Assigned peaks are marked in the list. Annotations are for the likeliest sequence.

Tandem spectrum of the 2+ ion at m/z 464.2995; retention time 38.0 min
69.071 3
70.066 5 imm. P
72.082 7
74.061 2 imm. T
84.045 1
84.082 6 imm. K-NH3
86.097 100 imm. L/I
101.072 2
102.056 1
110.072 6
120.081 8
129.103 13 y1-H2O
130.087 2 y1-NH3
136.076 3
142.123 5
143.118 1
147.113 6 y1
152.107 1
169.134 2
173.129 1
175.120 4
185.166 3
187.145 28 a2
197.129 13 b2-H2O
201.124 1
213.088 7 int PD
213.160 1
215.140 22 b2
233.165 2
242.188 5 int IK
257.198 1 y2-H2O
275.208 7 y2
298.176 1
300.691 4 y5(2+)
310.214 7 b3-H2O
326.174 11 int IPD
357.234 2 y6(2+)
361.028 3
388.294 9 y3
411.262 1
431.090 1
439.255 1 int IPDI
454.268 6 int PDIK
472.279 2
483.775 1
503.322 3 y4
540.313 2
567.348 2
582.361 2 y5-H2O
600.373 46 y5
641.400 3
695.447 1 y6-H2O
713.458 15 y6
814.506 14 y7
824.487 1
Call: ITIPDIKK (99%)
Mods: none
Order not fixed by the main ion series: none

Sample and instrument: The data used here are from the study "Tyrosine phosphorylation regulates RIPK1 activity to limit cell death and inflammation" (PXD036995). The sample originates from Homo sapiens. The study asks how tyrosine phosphorylation of RIPK1 regulates TNF-induced cell death and inflammation. For the proteomics part, Flag-tagged human RIPK1 was overexpressed in HEK293T cells and immunoprecipitated to identify associated proteins, including candidate kinases, by LC-MS/MS of excised gel bands. Recorded for this sample: strain: HEK293T; material: cells; genotype: overexpression of Flag-tagged human RIPK1; treatment: anti-Flag pull-down of Flag-RIPK1; extract: anti-Flag immunoprecipitate, in-gel tryptic digest. Digested with trypsin. MS/MS on Orbitrap Fusion, fragmentation by HCD.